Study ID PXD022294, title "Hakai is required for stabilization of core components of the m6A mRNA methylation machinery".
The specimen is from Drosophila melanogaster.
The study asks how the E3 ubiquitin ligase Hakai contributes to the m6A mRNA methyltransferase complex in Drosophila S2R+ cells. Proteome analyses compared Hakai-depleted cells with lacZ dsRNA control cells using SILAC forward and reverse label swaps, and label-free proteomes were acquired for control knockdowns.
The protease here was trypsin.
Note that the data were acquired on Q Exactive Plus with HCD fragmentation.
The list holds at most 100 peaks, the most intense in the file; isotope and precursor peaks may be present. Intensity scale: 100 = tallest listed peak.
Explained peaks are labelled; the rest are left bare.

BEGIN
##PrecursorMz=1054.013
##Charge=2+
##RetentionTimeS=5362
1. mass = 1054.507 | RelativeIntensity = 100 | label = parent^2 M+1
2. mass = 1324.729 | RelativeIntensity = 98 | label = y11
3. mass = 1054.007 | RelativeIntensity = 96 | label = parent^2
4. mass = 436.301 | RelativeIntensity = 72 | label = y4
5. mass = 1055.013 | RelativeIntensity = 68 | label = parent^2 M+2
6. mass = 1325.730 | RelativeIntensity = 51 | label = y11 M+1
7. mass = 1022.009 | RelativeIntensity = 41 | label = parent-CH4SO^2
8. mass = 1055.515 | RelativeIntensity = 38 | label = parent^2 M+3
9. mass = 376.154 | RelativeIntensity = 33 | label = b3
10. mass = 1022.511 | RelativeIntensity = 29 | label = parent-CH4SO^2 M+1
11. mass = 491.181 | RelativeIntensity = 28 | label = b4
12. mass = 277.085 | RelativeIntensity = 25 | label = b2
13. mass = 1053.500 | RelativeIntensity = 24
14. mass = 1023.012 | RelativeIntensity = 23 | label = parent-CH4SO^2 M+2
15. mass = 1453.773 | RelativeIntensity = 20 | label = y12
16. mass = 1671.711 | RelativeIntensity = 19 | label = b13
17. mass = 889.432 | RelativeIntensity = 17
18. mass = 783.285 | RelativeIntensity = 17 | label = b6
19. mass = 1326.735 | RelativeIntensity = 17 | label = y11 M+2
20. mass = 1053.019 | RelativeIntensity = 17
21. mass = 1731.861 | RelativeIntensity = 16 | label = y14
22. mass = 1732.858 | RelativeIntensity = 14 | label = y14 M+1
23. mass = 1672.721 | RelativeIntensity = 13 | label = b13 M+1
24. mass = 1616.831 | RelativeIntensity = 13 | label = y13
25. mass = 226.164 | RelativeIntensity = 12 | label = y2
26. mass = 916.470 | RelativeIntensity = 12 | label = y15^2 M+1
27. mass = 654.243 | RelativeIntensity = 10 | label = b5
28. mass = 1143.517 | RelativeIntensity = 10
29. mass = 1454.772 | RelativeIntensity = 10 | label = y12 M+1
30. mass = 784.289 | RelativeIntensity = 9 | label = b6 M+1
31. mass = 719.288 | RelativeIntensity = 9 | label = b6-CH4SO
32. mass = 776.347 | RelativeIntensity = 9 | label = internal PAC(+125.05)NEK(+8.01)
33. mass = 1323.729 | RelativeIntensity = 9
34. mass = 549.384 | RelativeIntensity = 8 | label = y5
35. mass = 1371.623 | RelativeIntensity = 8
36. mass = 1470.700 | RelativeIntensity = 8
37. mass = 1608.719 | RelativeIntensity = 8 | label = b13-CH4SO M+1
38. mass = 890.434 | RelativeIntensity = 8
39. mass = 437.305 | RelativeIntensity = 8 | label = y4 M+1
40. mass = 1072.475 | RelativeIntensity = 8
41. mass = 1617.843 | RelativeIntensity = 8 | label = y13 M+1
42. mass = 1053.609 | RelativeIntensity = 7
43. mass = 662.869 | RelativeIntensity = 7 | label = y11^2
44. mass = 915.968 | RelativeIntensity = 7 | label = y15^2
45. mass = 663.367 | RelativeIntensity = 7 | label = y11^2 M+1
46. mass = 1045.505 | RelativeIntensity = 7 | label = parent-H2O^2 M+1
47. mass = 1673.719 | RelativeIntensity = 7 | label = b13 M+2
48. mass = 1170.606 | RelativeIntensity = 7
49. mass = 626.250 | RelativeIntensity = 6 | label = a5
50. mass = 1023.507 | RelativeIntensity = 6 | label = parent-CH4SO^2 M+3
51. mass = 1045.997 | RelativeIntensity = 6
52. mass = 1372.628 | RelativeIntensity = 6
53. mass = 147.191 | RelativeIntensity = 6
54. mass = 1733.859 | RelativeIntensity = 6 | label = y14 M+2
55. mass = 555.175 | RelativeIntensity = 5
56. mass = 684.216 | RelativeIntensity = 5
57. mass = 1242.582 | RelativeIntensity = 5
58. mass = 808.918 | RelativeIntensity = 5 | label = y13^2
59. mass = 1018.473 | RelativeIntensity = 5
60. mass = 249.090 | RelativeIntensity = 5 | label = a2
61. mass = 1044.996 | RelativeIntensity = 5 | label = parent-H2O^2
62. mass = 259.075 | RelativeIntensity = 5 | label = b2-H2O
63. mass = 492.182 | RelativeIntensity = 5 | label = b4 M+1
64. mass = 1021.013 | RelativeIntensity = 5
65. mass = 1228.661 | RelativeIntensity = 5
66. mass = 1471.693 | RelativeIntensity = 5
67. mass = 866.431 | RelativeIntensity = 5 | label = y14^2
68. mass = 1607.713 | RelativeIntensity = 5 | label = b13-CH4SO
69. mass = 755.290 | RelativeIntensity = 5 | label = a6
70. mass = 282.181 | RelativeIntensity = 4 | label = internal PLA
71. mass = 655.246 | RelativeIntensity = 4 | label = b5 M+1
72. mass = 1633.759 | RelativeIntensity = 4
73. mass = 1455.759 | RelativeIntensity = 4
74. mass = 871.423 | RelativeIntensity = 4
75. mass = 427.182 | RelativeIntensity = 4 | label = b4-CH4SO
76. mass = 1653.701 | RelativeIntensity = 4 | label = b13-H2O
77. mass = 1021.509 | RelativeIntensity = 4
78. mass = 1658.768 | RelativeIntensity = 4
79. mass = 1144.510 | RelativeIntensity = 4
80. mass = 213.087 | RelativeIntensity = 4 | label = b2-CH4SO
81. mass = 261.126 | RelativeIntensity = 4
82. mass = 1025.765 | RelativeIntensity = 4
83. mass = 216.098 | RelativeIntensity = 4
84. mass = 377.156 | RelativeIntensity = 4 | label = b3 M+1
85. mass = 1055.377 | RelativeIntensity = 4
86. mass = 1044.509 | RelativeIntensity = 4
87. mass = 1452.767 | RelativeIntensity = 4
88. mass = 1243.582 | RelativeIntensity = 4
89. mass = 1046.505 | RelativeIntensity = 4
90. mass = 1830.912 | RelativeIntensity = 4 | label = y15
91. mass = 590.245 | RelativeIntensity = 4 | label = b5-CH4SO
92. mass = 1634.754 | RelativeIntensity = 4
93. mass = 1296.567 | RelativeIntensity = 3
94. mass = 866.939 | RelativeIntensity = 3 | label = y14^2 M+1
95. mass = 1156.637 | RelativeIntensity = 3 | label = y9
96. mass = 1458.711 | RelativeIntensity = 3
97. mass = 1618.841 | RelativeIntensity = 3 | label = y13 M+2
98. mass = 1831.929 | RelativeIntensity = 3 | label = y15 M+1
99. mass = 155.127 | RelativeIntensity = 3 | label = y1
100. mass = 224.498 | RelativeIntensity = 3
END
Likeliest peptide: M(+15.99)EVDYEPAC(+125.05)NEK(+8.01)IPLAK(+8.01) - 99%
Mods: oxidation on M1, N-ethylmaleimide on C9, a heavy SILAC label on K12 and a heavy SILAC label on K17 | Molecular formula: C79[13C]12H143N17[15N]4O31S2 | Calculated mass: 2105.9984 Da | Bond coverage: 10 of 16 | Source protein: GH11341p (Rpn5, Q9V3Z4) | Organism: Drosophila melanogaster | Neutral mass: 2106.011 Da | Residues the ladder does not order: M1-E2, P7-A8, C9-K12, P14-L15